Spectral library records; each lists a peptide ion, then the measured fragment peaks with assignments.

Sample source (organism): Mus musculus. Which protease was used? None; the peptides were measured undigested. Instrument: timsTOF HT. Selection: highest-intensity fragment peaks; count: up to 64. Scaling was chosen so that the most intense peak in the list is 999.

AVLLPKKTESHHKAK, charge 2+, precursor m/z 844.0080
103.047 (I=78)
110.498 (I=102)
125.572 (I=71)
130.515 (I=136)
146.224 (I=84)
196.299 (I=71)
254.897 (I=90)
258.826 (I=130)
284.195 (I=462) <b3>
284.200 (I=571)
301.313 (I=96)
373.125 (I=99)
381.491 (I=81)
407.120 (I=68)
437.461 (I=78)
454.184 (I=226)
483.312 (I=351) <y4>
499.774 (I=68)
620.365 (I=295) <y5>
646.361 (I=369)
646.381 (I=347)
677.327 (I=84)
702.415 (I=552) <y12 2+>
703.544 (I=133)
707.388 (I=298) <y6>
716.416 (I=71)
735.934 (I=310)
736.429 (I=444)
736.445 (I=285)
741.470 (I=192)
741.483 (I=217)
758.954 (I=409) <y13 2+>
762.366 (I=74)
770.952 (I=509) <b14 2+>
771.453 (I=999)
779.755 (I=161)
808.408 (I=239)
825.985 (I=636)
834.995 (I=636)
835.003 (I=440) <prec-H2O 2+>
835.952 (I=112)
846.053 (I=93)
846.271 (I=174)
846.701 (I=90)
847.944 (I=164)
848.377 (I=140)
848.492 (I=102)
853.862 (I=174)
902.502 (I=205)
937.484 (I=171) <y8>
937.496 (I=462)
956.036 (I=96)
1137.211 (I=74)
1145.147 (I=74)
1197.139 (I=112)
1286.495 (I=71)
1290.745 (I=112) <y11>
1292.705 (I=112)
1292.740 (I=102)
1405.139 (I=93)
1550.766 (I=84)
1627.703 (I=96)
1668.926 (I=90)
1673.065 (I=71)
Reliability: firm

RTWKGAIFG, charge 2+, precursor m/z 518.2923
185.130 (I=38)
223.104 (I=35)
223.110 (I=61) <y2>
258.159 (I=31) <b2>
301.691 (I=47)
306.180 (I=34) <b5-H2O 2+>
320.705 (I=62)
327.217 (I=51)
336.704 (I=33)
337.213 (I=49)
350.698 (I=147) <b6 2+>
356.229 (I=47)
364.230 (I=33)
393.244 (I=999)
393.737 (I=111)
398.239 (I=33) <b7-H2O 2+>
398.725 (I=43) <b7-NH3 2+>
407.242 (I=190) <b7 2+>
410.738 (I=108)
410.882 (I=34)
416.238 (I=75) <a3>
422.751 (I=50)
424.237 (I=67)
424.492 (I=47)
437.321 (I=52)
444.230 (I=50)
444.240 (I=140) <b3>
458.263 (I=44)
461.244 (I=38)
461.265 (I=131)
461.282 (I=38)
466.779 (I=325)
480.788 (I=40)
481.279 (I=71)
509.285 (I=39) <prec-H2O 2+>
510.267 (I=40)
513.343 (I=59)
538.011 (I=60)
540.776 (I=34)
541.976 (I=45)
555.374 (I=32)
557.337 (I=34)
572.320 (I=63)
572.335 (I=180) <b4>
611.339 (I=34) <b5-H2O>
629.354 (I=60) <b5>
629.367 (I=33)
667.362 (I=46)
672.399 (I=293) <a6>
673.338 (I=32)
700.387 (I=131) <b6>
700.396 (I=241)
700.404 (I=53)
701.075 (I=33)
718.399 (I=48)
768.400 (I=48)
785.475 (I=233)
785.493 (I=36)
786.495 (I=50)
813.471 (I=469) <b7>
813.495 (I=36)
830.011 (I=43)
847.464 (I=74)
848.461 (I=134)
Reliability: firm

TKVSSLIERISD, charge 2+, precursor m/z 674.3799
211.147 (I=156)
230.151 (I=236) <b2>
232.158 (I=153)
294.185 (I=290)
311.211 (I=621) <b3-H2O>
329.221 (I=347) <b3>
329.237 (I=156)
343.197 (I=155)
416.263 (I=185)
468.148 (I=209)
498.801 (I=150) <b9-H2O 2+>
504.504 (I=258)
506.251 (I=182)
507.287 (I=142)
536.005 (I=198)
556.676 (I=246)
560.808 (I=249)
564.337 (I=305) <b10 2+>
576.003 (I=279)
581.333 (I=144)
584.286 (I=141)
607.849 (I=158) <b11 2+>
623.850 (I=223) <y11 2+>
624.359 (I=301)
626.099 (I=262)
631.142 (I=274)
634.892 (I=171)
636.023 (I=142)
636.384 (I=174)
641.764 (I=282)
651.134 (I=163)
657.385 (I=176)
664.172 (I=268)
665.367 (I=173) <prec-H2O 2+>
665.395 (I=145)
665.865 (I=215) <prec-NH3 2+>
666.624 (I=253)
670.823 (I=151)
702.159 (I=267)
714.409 (I=203)
719.419 (I=260)
719.686 (I=177)
725.068 (I=240)
732.389 (I=551) <y6>
733.403 (I=267)
753.951 (I=190)
765.817 (I=150)
787.422 (I=155)
794.045 (I=194)
804.273 (I=185)
828.949 (I=201)
890.944 (I=241)
903.518 (I=177)
932.502 (I=177) <y8>
932.519 (I=217)
944.252 (I=272)
1007.590 (I=150)
1019.537 (I=999) <y9>
1020.521 (I=159)
1044.442 (I=179)
1118.606 (I=503) <y10>
1118.622 (I=169)
1119.576 (I=154)
1119.622 (I=192)
Reliability: firm

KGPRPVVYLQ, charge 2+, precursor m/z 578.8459
260.154 (I=108) <b5-NH3 2+>
260.158 (I=89) <y2>
260.163 (I=76)
266.162 (I=80)
315.181 (I=85)
318.713 (I=151)
387.771 (I=119)
399.741 (I=195)
422.256 (I=80) <b4-NH3>
426.762 (I=80)
435.268 (I=184)
435.276 (I=89)
439.278 (I=159) <b4>
449.264 (I=159) <b8 2+>
449.275 (I=698)
459.264 (I=74) <PVVY internal>
486.201 (I=80)
490.288 (I=70)
491.815 (I=382)
492.311 (I=71)
505.811 (I=845) <b9 2+>
505.828 (I=172)
506.595 (I=114)
507.338 (I=106)
547.519 (I=125)
569.844 (I=100) <prec-H2O 2+>
570.343 (I=454) <prec-NH3 2+>
606.241 (I=74)
616.099 (I=105)
628.373 (I=126)
628.383 (I=84)
635.401 (I=283) <b6>
636.412 (I=86)
697.144 (I=93)
702.733 (I=76)
706.457 (I=76)
706.475 (I=223) <a7>
714.438 (I=74)
733.473 (I=73)
734.459 (I=288)
734.471 (I=287) <b7>
735.477 (I=473)
745.760 (I=111)
818.691 (I=100)
869.543 (I=150)
870.545 (I=229)
876.539 (I=85)
880.136 (I=86)
882.518 (I=77)
884.487 (I=87)
897.535 (I=999) <b8>
898.517 (I=102)
908.753 (I=74)
914.519 (I=76)
982.618 (I=240) <a9>
983.637 (I=117)
1010.607 (I=388) <b9>
1010.632 (I=97)
1011.629 (I=107)
1012.627 (I=108)
1014.429 (I=75)
1028.584 (I=169) <y9>
1030.580 (I=74)
1041.557 (I=74)
Reliability: firm